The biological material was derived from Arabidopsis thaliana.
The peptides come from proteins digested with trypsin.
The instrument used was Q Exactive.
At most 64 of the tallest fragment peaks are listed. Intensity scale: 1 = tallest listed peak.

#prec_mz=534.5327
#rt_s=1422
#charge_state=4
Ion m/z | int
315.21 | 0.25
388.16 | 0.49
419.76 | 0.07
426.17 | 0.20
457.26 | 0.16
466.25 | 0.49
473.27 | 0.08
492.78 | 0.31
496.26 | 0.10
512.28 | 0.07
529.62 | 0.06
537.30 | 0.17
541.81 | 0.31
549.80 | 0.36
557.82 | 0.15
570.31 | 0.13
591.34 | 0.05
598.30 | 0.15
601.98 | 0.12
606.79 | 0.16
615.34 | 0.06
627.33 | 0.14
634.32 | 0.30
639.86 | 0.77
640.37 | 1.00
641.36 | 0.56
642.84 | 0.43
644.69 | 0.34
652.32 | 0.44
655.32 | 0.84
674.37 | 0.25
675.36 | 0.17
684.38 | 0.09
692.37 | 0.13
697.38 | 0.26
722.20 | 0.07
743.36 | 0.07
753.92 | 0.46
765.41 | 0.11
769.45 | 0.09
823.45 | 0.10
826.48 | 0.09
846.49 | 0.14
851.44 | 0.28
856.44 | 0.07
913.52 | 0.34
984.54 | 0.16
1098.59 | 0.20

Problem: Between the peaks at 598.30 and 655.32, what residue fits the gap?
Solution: That is a gap of 57.02, so it matches glycine (G) (residue mass 57.02).

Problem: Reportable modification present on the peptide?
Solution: Negative.

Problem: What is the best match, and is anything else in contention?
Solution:
#1 SHYPLGPVWNASGKPASAPAK 0.99

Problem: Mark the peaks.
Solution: {"b6": 655.32, "y7": 641.36, "b3": 388.16, "y13++": 642.84, "y12++": 549.80, "y10": 913.52, "y11++": 492.78, "y13-NH3++": 634.32, "b8": 851.44, "y12": 1098.59, "y10++": 457.26, "y11": 984.54, "b5": 598.30, "a5": 570.31, "y14++": 692.37, "a8": 823.45, "y8": 769.45, "y9": 826.48, "y5": 473.27}

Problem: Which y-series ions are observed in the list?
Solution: y5, y7, y8, y9, y10, y11, y12, y13 and y14.

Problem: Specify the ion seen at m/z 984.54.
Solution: m/z 984.54 is labelled y11, which refers to the last 11 residues (ASGKPASAPAK), charge 1+.

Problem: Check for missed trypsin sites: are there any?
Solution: None.

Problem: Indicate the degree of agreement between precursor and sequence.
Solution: The theoretical m/z is 534.5313, which gives an error of +2.7 ppm.